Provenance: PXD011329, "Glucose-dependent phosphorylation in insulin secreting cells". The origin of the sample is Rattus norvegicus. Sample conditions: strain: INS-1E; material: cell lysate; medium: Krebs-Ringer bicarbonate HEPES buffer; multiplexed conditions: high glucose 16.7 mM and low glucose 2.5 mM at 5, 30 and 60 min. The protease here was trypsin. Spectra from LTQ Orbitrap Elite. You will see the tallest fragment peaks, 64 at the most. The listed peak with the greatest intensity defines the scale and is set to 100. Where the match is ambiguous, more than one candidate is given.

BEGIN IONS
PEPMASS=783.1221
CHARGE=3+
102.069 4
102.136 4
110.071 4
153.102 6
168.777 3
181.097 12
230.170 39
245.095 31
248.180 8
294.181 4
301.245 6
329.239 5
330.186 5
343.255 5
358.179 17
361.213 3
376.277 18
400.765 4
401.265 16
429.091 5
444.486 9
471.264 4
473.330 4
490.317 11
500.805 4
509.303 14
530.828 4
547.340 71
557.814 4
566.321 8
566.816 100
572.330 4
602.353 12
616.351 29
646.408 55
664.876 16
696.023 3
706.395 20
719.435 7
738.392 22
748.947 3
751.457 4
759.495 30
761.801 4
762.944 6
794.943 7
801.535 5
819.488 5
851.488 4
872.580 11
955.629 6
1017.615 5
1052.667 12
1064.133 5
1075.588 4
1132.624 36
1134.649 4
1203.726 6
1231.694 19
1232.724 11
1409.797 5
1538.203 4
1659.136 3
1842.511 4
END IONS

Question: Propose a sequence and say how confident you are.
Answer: [TMT6plex]-VK[TMT6plex]DTDDVPM[Oxidation]ILVGNK[TMT6plex] (confidence 0.99)

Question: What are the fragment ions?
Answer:
| m/z | ion |
|---|---|
| 566.816 | b6++ |
| 547.340 | y3 |
| 646.408 | y4 |
| 230.170 | cleaved tag |
| 1132.624 | b6 |
| 245.095 | PM[Oxidation] internal |
| 759.495 | y5 |
| 616.351 | b7++ |
| 738.392 | b9++ |
| 1231.694 | b7 |
| 376.277 | y1 |
| 358.179 | PM[Oxidation]I internal |
| 401.265 | b3++ |
| 664.876 | b8++ |
| 509.303 | b5++ |
| 1052.667 | y8-CH4SO |
| 490.317 | y2 |
| 872.580 | y6 |
| 794.943 | b10++ |
| 301.245 | a1 |
| 329.239 | b1 |
| 851.488 | b11++ |
| 557.814 | b6-H2O++ |
| 471.264 | PM[Oxidation]IL internal |

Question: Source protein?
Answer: Ras-related protein Rap-1b (Rap1b, Q62636), residues 103 to 117 (other genes whose proteins hold it: 1).

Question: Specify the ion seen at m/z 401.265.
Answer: What appears at m/z 401.265 is b3++, namely the first 3 residues (VKD), charge 2+.